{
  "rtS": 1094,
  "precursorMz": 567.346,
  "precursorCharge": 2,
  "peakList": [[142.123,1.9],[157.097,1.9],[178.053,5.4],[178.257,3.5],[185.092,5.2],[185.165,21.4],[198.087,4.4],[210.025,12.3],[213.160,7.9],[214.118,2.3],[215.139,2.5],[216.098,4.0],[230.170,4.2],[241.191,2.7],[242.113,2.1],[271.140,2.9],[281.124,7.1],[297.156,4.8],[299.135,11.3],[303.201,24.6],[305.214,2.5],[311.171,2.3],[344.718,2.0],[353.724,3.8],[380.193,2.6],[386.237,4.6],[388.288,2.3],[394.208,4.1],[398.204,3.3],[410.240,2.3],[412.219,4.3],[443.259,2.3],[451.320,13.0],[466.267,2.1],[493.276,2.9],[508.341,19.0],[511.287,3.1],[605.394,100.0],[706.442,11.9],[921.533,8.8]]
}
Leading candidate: LVGGTTPGK[TMTpro]
Confidence: very strong, 99%
PTMs: a TMTpro tag on K9 | Chemical formula: C44[13C]7H89N11[15N]2O15 | Calculated mass: 1132.6777 Da | Share of listed intensity explained: 63% | Protein match: Succinate--CoA ligase [ADP/GDP-forming] subunit alpha, mitochondrial (Suclg1, Q9WUM5) | Location: 82-90 | Taxon: Mus musculus | Observed mass: 1132.677 Da | Residues whose order the peaks leave open: L1-V2, G3-T5
Ions assigned:
157.097  internal VG
185.165  a2
198.087  internal GGT-18
213.160  b2
214.118  internal VGG
216.098  internal GGT
305.214  whole tag
344.718  y4-18(2+)
353.724  y4(2+)
410.240  b5-18
451.320  y1
508.341  y2
511.287  b6-18
605.394  y3
706.442  y4
921.533  y7

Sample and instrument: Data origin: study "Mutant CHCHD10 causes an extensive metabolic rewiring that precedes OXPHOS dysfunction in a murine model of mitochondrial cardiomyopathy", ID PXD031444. The sample derives from Mus musculus. The sample: material: heart. Cleaved with trypsin. Data were collected with HCD fragmentation on Orbitrap Fusion Lumos.